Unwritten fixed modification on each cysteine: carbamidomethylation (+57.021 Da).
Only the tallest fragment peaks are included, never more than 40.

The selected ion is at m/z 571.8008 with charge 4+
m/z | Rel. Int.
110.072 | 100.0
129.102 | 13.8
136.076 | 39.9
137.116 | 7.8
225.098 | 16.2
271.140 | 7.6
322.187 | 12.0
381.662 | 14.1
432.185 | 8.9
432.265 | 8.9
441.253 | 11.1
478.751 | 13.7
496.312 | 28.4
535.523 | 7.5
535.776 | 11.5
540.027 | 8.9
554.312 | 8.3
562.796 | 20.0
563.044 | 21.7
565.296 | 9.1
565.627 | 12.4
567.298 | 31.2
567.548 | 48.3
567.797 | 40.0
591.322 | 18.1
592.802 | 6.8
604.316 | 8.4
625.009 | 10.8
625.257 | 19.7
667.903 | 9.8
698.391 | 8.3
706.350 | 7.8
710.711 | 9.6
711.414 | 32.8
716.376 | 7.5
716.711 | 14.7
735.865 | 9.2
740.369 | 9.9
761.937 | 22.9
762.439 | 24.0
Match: HSSTPDHTSTLEPPRLPQRK
Posterior probability: 0.90
Formula: C97H158N32O32; Theoretical neutral mass: 2283.1720 Da; Precursor error: +0.9 ppm; Share of listed intensity explained: 60%; Bonds covered: 7 of 19; From protein: WD repeat and coiled-coil-containing protein (WDCP, Q9H6R7); Protein positions: 527-546
Fragment assignments: Imm-H (110.072), p-NH3++++ (567.548), p-NH3++++ isotope (567.797), y12++ (711.414), p-H2O++++ (567.298), y8++ (496.312), y13++ isotope (762.439), y13++ (761.937), b6 (625.257), b2 (225.098), y19+++ isotope (716.711), b7++ (381.662), y1-H2O (129.102), y11++ (667.903), b8++ (432.185), y19+++ (716.376)

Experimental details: This sample is of Homo sapiens origin. Sample conditions: extract: whole proteome; method: triplex SILAC (light/medium/heavy), basic reversed-phase fractionation, Q Exactive; silac mix: light DMSO, medium lenalidomide 1 uM, heavy lenalidomide 10 uM; fraction: 01. Digest: trypsin. Fragment ions were generated by HCD.